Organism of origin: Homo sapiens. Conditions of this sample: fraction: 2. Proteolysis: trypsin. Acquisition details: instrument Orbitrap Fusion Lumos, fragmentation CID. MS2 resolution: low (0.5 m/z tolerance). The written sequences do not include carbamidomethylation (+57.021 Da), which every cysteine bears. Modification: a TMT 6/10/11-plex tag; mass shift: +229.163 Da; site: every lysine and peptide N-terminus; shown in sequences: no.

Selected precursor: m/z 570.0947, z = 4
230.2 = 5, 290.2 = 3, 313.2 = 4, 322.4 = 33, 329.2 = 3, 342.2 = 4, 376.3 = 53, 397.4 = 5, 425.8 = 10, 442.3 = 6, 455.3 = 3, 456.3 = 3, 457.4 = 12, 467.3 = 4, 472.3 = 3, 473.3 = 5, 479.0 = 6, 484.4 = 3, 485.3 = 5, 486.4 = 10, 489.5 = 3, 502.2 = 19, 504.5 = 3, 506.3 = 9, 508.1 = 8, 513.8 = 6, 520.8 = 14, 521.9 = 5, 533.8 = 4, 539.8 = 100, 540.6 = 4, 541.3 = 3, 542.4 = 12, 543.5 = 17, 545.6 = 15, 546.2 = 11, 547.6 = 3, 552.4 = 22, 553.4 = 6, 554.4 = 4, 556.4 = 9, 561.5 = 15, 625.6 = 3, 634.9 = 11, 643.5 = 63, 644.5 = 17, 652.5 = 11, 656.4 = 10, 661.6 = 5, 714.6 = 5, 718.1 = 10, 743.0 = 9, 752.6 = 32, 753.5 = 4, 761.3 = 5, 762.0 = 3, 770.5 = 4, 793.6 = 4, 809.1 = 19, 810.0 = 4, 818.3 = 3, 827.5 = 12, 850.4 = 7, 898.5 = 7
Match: QQPPLGPSSSLLSLPGLK
Estimated probability: 0.90
Alternatives: nothing close
Chemical formula: C98[13C]8H179N23[15N]2O29; Explained intensity: 45%; Bond coverage: 9 of 17; Organism: Homo sapiens; Precursor neutral mass: 2276.350 Da; Order taken from the database: Q1-Q2, P3-L5, P7-S9, S10-L12, S13-L14
Fragment annotation: y4++ (322.4), y1+ (376.3), b2+ (486.4), y2+ (489.5), y3+ (546.2), b9-H2O++ (552.4), b9++ (561.5), y4+ (643.5), y4+ isotope (644.5), b11-H2O++ or a4+ (652.5), y12++ (714.6), b12++ (718.1), y13++ (743.0), b13-H2O++ (752.6), b5+ (793.6), b14-H2O++ (809.1), b6+ (850.4)